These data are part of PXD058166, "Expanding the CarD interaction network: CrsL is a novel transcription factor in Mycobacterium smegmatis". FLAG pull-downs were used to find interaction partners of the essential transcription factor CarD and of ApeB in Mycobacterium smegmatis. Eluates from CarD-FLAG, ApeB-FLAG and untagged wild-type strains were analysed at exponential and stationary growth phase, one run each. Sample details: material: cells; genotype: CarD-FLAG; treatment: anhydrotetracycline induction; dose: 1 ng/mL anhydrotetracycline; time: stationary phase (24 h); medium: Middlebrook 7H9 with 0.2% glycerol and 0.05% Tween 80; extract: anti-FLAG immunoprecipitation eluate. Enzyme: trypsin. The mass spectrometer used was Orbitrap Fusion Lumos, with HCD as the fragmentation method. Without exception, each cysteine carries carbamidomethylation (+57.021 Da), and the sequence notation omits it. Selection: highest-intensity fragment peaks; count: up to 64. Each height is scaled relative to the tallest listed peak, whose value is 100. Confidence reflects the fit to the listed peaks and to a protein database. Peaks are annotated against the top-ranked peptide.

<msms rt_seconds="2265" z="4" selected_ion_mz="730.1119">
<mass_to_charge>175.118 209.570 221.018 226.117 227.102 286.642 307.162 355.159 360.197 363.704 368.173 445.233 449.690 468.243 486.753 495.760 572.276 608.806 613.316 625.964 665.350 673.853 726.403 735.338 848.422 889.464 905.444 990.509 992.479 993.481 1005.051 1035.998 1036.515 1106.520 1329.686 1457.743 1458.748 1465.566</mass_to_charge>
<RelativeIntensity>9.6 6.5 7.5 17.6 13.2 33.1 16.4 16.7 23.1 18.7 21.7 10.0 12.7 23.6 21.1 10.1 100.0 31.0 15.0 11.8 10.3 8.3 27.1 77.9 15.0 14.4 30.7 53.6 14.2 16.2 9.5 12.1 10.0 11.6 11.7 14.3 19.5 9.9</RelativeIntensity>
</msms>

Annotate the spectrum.
y1 +R at 175.12; y3 +NA at 360.20; y5 +PD at 572.28; y5^2 at 286.64; y6 +Y at 735.34; y6^2 at 368.17; y7 +I at 848.42; y8 +G at 905.44; y9 +S at 992.48; y10 +N at 1106.52; b5 at 613.32; b5^2 at 307.16; b6 +L at 726.40; b6^2 at 363.70; b7 +Y at 889.46; b7^2 at 445.23; b8 +T at 990.51; b8^2 at 495.76; b10^2 +PE at 608.81; b11 +L at 1329.69; b11^2 at 665.35; b12 +Q at 1457.74; b8-H2O^2 at 486.75; internal QP at 226.12; internal PE at 227.10; internal PQE at 355.16; internal PELQ at 468.24; y9+i at 993.48; b12+i at 1458.75

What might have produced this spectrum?
RFHTALYTPELQPQENSGIYPDNAR
Conf.: 0.99

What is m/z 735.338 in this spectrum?
The peak at m/z 735.338 comes from y6, that is, the last 6 residues (YPDNAR), charge 1+.

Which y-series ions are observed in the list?
y1, y3, y5, y6, y7, y8, y9 and y10.

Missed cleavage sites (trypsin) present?
1 skipped, after R1.